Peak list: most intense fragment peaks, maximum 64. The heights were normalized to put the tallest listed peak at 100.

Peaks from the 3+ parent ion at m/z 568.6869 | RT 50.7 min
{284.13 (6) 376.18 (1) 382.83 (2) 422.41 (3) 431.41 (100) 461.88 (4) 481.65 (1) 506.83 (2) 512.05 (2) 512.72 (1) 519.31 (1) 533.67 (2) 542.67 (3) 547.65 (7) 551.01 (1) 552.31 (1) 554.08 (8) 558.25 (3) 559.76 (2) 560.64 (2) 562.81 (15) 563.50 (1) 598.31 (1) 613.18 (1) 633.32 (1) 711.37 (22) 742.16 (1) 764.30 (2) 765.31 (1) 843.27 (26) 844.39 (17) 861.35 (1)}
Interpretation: (tmt)-LVGATATPPPPPK(tmt)
Confidence: 90%
Other contenders: nothing close
Precursor mass error: +0.1 ppm
Intensity explained: 68%
Bond coverage: 2 of 12
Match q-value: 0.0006
Fragment ions:
{284.13 (6)[?] 376.18 (1)[?] 382.83 (2)[y5(2+)] 422.41 (3)[?] 431.41 (100)[y6(2+)] 461.88 (4)[b8-18(2+)] 481.65 (1)[?] 506.83 (2)[?] 512.05 (2)[?] 512.72 (1)[?] 519.31 (1)[?] 533.67 (2)[?] 542.67 (3)[?] 547.65 (7)[?] 551.01 (1)[?] 552.31 (1)[?] 554.08 (8)[?] 558.25 (3)[?] 559.76 (2)[?] 560.64 (2)[?] 562.81 (15)[precursor-18(3+)] 563.50 (1)[?] 598.31 (1)[?] 613.18 (1)[?] 633.32 (1)[?] 711.37 (22)[?] 742.16 (1)[?] 764.30 (2)[y5] 765.31 (1)[y5+i] 843.27 (26)[b7] 844.39 (17)[b7+i] 861.35 (1)[?]}

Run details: The sample material stems from Mus musculus. The proteins had been digested by trypsin. Spectra were acquired by CID fragmentation. Fragment masses are of low resolution, good to about 0.5 m/z.